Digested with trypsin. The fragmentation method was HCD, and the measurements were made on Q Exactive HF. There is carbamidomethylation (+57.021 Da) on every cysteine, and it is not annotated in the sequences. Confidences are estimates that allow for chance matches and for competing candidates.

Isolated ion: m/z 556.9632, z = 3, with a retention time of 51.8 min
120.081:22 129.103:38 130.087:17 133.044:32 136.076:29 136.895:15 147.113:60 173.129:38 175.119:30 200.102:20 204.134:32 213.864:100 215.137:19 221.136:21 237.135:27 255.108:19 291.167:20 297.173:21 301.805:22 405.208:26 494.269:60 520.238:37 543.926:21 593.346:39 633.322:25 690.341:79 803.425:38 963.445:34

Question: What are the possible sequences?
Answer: KEVHVLCLGLDNSGK [0.99]

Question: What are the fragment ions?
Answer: 147.113 -> y1 | 204.134 -> y2 | 291.167 -> y3 | 405.208 -> y4 | 520.238 -> y5 | 633.322 -> y6 | 690.341 -> y7 | 803.425 -> y8 | 963.445 -> y9 | 494.269 -> b4 | 593.346 -> b5 | 297.173 -> b5 2+ | 129.103 -> y1-H2O | 130.087 -> y1-NH3 | 237.135 -> internal VH | 133.044 -> imm C(cam)

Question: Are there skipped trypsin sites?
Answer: The count is 1, after K1.

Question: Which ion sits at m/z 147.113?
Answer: The identity of the m/z 147.113 peak is y1: the last residue (K), charge 1+.